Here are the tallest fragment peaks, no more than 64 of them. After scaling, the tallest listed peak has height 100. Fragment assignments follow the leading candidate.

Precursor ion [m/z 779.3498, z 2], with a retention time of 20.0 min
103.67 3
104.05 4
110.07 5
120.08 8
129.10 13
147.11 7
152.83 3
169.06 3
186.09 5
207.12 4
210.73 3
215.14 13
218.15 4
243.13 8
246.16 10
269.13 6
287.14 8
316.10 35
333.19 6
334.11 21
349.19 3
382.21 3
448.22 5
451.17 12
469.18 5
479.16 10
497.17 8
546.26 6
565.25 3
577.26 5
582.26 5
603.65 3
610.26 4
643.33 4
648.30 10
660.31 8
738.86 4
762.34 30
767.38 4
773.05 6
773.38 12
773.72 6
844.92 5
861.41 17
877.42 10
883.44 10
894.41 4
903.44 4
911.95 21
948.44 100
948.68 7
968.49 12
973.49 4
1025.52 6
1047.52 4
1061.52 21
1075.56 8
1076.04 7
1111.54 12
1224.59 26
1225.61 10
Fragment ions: {"333.19": "y3 +ASR", "448.22": "y4 +D", "577.26": "y5 +E", "648.30": "y6 +A", "762.34": "y7 +N", "861.41": "y8 +V", "948.44": "y9 +S", "1061.52": "y10 +I", "1224.59": "y11 +Y", "334.11": "b3 +EGM(ox)", "497.17": "b4 +Y", "610.26": "b5 +I", "169.06": "b2-H2O", "316.10": "b3-H2O", "479.16": "b4-H2O", "546.26": "b5-CH4SO", "469.18": "a4", "582.26": "a5", "186.09": "int NA", "104.05": "M immonium"}
Match: EGM(ox)YISVNAEDASR (0.99)
Precursor mass error: +4.7 ppm; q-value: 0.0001; Neutral mass: 1556.685 Da; Order taken from the database: E1-M3, A12-R14

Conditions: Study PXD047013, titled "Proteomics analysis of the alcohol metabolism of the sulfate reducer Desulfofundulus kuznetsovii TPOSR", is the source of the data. The sample material stems from Desulfofundulus sp. TPOSR. The sample: strain: TPOSR (DSM 110707); genome: GCF_011393055.1; material: cells; treatment: lactate (20 mM) as electron donor; time: mid-exponential phase. Digested with trypsin. Mass spectrometer Orbitrap Exploris 480, fragmentation HCD.